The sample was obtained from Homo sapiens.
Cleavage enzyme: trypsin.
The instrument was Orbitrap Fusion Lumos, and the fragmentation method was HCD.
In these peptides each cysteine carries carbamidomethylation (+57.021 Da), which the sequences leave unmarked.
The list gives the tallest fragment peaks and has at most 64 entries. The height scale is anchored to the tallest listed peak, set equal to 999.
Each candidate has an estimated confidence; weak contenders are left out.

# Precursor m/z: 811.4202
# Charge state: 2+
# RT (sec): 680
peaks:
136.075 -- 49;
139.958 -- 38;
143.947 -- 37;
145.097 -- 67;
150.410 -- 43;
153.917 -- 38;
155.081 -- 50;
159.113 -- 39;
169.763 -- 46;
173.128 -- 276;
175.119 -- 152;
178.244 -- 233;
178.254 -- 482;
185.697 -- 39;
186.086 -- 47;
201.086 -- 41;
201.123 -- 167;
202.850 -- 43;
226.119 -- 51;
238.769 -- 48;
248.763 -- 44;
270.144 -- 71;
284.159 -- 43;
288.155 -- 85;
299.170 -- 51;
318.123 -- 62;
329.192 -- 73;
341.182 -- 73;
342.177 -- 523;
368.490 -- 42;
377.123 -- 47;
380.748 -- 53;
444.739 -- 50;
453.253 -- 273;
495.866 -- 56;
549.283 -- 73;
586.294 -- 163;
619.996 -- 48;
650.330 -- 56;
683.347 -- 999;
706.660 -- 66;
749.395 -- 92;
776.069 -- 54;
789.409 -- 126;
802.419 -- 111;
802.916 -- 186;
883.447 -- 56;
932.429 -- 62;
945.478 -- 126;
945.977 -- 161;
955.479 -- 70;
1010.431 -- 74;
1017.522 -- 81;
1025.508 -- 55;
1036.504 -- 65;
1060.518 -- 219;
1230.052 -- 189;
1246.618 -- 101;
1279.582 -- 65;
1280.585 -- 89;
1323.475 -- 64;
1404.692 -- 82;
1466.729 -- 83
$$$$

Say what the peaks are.
  175.119 y1
  549.283 y4
  650.330 y5
  749.395 y6
  453.253 y7²⁺
  201.123 b2
  288.155 b3
  318.123 y2-NH3
  444.739 y7-NH3²⁺
  1060.518 y9-NH3
  1246.618 y11-NH3
  1404.692 y13-NH3
  270.144 b3-H2O
  341.182 b4-H2O
  955.479 b10-NH3
  173.128 a2
  802.419 prec-H2O²⁺
  802.916 prec-H2O²⁺ iso1

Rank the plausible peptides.
SLSASVGDRVTITCR (firm)